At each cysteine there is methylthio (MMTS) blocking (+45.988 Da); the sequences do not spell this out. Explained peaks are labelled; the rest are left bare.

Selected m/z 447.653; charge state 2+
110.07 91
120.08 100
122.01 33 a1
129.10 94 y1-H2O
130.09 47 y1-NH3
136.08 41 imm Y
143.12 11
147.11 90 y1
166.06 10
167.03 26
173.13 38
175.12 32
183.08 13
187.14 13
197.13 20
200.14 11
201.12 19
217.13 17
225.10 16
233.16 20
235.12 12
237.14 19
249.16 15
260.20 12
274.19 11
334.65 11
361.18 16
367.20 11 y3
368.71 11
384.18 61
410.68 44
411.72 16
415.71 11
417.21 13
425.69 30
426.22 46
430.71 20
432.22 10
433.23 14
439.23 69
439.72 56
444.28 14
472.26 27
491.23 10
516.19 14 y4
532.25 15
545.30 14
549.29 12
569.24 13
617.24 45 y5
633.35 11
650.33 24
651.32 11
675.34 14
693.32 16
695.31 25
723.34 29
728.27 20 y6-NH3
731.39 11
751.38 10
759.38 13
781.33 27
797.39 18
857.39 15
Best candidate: CQTCGYK
Chance of being right: 0.95
Competing matches: -
Mods: only the fixed ones
Chemical formula: C34H55N9O11S4
Calculated monoisotopic mass: 893.2904 Da
Intensity explained: 24%
Backbone bonds with an ion: 4 of 6
Precursor neutral mass: 893.291 Da
Stretches of unproven order: C1-Q2, G5-Y6

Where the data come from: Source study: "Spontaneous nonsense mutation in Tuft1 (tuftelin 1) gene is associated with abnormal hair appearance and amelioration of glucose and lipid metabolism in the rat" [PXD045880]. Species: Rattus norvegicus. Proteolysis was carried out with trypsin. Spectra were recorded on Orbitrap Exploris 480 using HCD fragmentation.